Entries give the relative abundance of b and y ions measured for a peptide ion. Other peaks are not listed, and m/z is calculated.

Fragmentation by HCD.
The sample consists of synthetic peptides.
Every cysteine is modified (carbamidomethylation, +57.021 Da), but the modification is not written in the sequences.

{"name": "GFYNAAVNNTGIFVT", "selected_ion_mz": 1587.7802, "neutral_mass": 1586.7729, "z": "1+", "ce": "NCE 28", "mass_to_charge": [536.308, 553.241, 624.278, 637.356, 723.346, 751.398, 837.389, 865.441, 951.432, 964.510, 1052.480, 1109.501, 1220.627, 1222.585, 1369.654, 1383.690, 1468.722], "rel": [57, 305, 600, 112, 906, 108, 337, 633, 484, 258, 756, 290, 83, 999, 526, 60, 694], "ann": ["y5", "b5", "b6", "y6", "b7", "y7", "b8", "y8", "b9", "y9", "b10", "b11", "y12", "b12", "b13", "y13", "b14"]}

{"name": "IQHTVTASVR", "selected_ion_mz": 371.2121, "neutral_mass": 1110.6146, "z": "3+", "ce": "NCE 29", "mass_to_charge": [175.119, 181.113, 190.108, 216.632, 240.632, 242.150, 274.187, 340.690, 361.219, 379.209, 432.257, 435.743, 480.257, 533.304, 579.325, 632.373, 680.373, 733.420], "rel": [321, 11, 21, 9, 46, 29, 108, 8, 630, 197, 725, 50, 142, 999, 36, 157, 8, 328], "ann": ["y1", "y3^2", "b3^2", "y4^2", "b4^2", "b2", "y2", "b6^2", "y3", "b3", "y4", "y8^2", "b4", "y5", "b5", "y6", "b6", "y7"]}

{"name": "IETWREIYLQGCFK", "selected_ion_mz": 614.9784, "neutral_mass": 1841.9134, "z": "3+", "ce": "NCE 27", "mass_to_charge": [147.113, 243.134, 294.181, 408.206, 454.212, 464.748, 511.233, 546.280, 639.292, 657.337, 686.362, 750.377, 752.376, 800.901, 815.405, 865.422, 915.439, 928.489, 1091.552], "rel": [125, 290, 57, 59, 37, 37, 211, 50, 211, 36, 37, 130, 229, 999, 149, 410, 119, 130, 160], "ann": ["y1", "b2", "y2", "b6^2", "y3", "b7^2", "y4", "b8^2", "y5", "y10^2", "b5", "y11^2", "y6", "y12^2", "b6", "y13^2", "y7", "b7", "b8"]}

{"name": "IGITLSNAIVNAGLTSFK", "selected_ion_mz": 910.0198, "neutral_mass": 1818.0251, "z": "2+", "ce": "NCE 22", "mass_to_charge": [147.113, 171.113, 284.197, 294.181, 381.213, 385.245, 482.261, 498.329, 585.361, 595.345, 652.366, 661.359, 699.404, 717.901, 723.404, 768.425, 770.441, 824.967, 837.446, 853.478, 883.525, 936.515, 982.593, 1049.599, 1096.636, 1120.636, 1167.673, 1224.695, 1234.679, 1321.711, 1337.779, 1434.795, 1438.826, 1525.858, 1535.843, 1672.927], "rel": [54, 11, 78, 67, 181, 312, 261, 282, 71, 68, 287, 13, 108, 22, 190, 280, 279, 100, 696, 21, 313, 999, 263, 804, 52, 385, 172, 41, 451, 991, 109, 244, 63, 16, 126, 22], "ann": ["y1", "b2", "b3", "y2", "y3", "b4", "y4", "b5", "b6", "y5", "y6", "y13^2", "b7", "y14^2", "y7", "y15^2", "b8", "y16^2", "y8", "y17^2", "b9", "y9", "b10", "y10", "b11", "y11", "b12", "b13", "y12", "y13", "b14", "y14", "b15", "b16", "y15", "b17"]}

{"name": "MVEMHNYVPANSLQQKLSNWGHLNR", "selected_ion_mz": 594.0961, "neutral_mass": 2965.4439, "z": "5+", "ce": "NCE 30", "mass_to_charge": [175.119, 231.116, 270.156, 289.162, 298.667, 360.159, 371.654, 391.706, 402.246, 448.728, 453.186, 492.244, 531.958, 539.305, 548.786, 560.969, 596.326, 598.983, 612.833, 622.662, 628.258, 655.013, 676.863, 688.036, 740.892, 742.301, 782.406, 797.434, 840.950, 896.449, 897.972, 905.364, 933.490, 982.016, 983.481, 1004.433, 1096.565], "rel": [67, 122, 52, 58, 18, 24, 62, 52, 59, 20, 110, 77, 25, 106, 62, 35, 207, 107, 77, 90, 32, 999, 89, 42, 86, 112, 100, 113, 104, 39, 203, 321, 132, 150, 131, 57, 54], "ann": ["y1", "b2", "y4^2", "y2", "y5^2", "b3", "b6^2", "y6^2", "y3", "y7^2", "b7^2", "y8^2", "y13^3", "y4", "y9^2", "y14^3", "y5", "y15^3", "y10^2", "y16^3", "b5", "y17^3", "y11^2", "y18^3", "y12^2", "b6", "y6", "y13^2", "y14^2", "y7", "y15^2", "b7", "y16^2", "y17^2", "y8", "b8", "y9"]}

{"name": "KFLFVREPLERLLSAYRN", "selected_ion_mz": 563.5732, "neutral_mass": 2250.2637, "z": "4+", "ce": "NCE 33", "mass_to_charge": [133.061, 276.171, 389.255, 444.586, 496.785, 523.262, 572.657, 610.294, 617.849, 621.679, 635.392, 659.374, 666.375, 708.397, 723.378, 730.896, 836.462, 988.557], "rel": [38, 14, 8, 10, 14, 9, 21, 20, 6, 145, 6, 518, 85, 999, 12, 19, 16, 7], "ann": ["y1", "b2", "b3", "y11^3", "y8^2", "y4", "y14^3", "y5", "y10^2", "y15^3", "b5", "y16^3", "y11^2", "y17^3", "y6", "y12^2", "y7", "y16^2"]}

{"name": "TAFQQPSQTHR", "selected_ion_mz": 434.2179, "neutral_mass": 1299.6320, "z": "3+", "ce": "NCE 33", "mass_to_charge": [173.092, 175.119, 312.178, 320.160, 363.188, 413.226, 541.284, 564.781, 576.278, 628.316, 725.369, 853.427], "rel": [210, 799, 113, 40, 129, 169, 164, 35, 36, 240, 999, 193], "ann": ["b2", "y1", "y2", "b3", "y6^2", "y3", "y4", "y9^2", "b5", "y5", "y6", "y7"]}

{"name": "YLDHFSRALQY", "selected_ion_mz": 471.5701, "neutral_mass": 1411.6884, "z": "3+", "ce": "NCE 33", "mass_to_charge": [182.081, 277.155, 460.225, 495.743, 511.264, 529.241, 552.285, 568.778, 616.315, 625.320, 650.362, 737.394, 884.462, 990.479, 1103.563], "rel": [999, 93, 452, 649, 109, 93, 234, 90, 135, 75, 56, 203, 281, 122, 109], "ann": ["y1", "b2", "b7^2", "b8^2", "y8^2", "b4", "b9^2", "y9^2", "b10^2", "y10^2", "y5", "y6", "y7", "b8", "b9"]}

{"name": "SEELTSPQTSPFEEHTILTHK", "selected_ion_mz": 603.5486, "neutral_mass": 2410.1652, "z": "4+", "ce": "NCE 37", "mass_to_charge": [147.113, 217.082, 284.172, 346.124, 385.219, 425.251, 451.238, 459.209, 489.772, 498.303, 554.293, 560.256, 588.969, 611.388, 627.828, 647.288, 676.354, 712.435, 719.870, 770.394, 849.494, 978.537, 1107.579, 1254.648, 1351.700, 1539.780], "rel": [217, 999, 345, 563, 290, 57, 40, 109, 45, 197, 84, 111, 49, 150, 196, 74, 621, 285, 219, 156, 256, 171, 109, 84, 128, 31], "ann": ["y1", "b2", "y2", "b3", "y3", "y7^2", "y11^3", "b4", "y8^2", "y4", "y9^2", "b5", "y15^3", "y5", "y10^2", "b6", "y11^2", "y6", "y12^2", "y13^2", "y7", "y8", "y9", "y10", "y11", "y13"]}

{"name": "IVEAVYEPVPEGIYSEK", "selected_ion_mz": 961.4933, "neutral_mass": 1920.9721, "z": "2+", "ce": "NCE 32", "mass_to_charge": [147.113, 213.160, 276.155, 342.202, 363.187, 413.239, 461.729, 512.308, 526.251, 559.790, 639.335, 675.371, 696.356, 804.414, 825.399, 901.467, 922.452, 1000.535, 1021.520, 1118.573, 1247.615, 1410.679, 1509.747, 1580.784, 1709.827], "rel": [25, 463, 22, 388, 103, 645, 24, 141, 276, 7, 45, 41, 205, 17, 26, 4, 999, 4, 43, 639, 110, 210, 44, 22, 12], "ann": ["y1", "b2", "y2", "b3", "y3", "b4", "y8^2", "b5", "y4", "y10^2", "y5", "b6", "y6", "b7", "y7", "b8", "y8", "b9", "y9", "y10", "y11", "y12", "y13", "y14", "y15"]}

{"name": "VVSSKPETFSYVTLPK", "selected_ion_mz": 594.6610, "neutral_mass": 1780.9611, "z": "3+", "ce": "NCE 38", "mass_to_charge": [147.113, 199.144, 244.166, 357.250, 414.727, 458.297, 557.366, 641.340, 705.387, 792.419, 807.461, 828.446, 954.529, 1055.577, 1281.672], "rel": [290, 310, 999, 109, 49, 150, 73, 70, 54, 40, 47, 312, 42, 64, 231], "ann": ["y1", "b2", "y2", "y3", "b8^2", "y4", "y5", "y11^2", "y12^2", "y14^2", "y7", "b8", "y8", "y9", "y11"]}

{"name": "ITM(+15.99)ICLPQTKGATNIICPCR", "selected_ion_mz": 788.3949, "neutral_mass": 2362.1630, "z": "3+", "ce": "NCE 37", "mass_to_charge": [175.119, 215.139, 362.174, 432.202, 592.233, 645.326, 695.850, 705.317, 748.373, 808.406, 818.401, 864.948, 932.444, 1033.492, 1161.550, 1289.645, 1390.693, 1615.804], "rel": [283, 272, 343, 523, 529, 139, 175, 519, 114, 714, 224, 209, 224, 293, 999, 309, 241, 325], "ann": ["y1", "b2", "b3", "y3", "y4", "y11^2", "y12^2", "y5", "b6", "y14^2", "y6", "y15^2", "y7", "y8", "y10", "y11", "y12", "y14"]}

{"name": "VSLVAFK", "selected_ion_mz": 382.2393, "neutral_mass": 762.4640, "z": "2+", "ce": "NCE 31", "mass_to_charge": [147.113, 187.108, 294.181, 300.192, 365.218, 464.287, 577.371, 664.403], "rel": [357, 214, 423, 183, 526, 382, 422, 999], "ann": ["y1", "b2", "y2", "b3", "y3", "y4", "y5", "y6"]}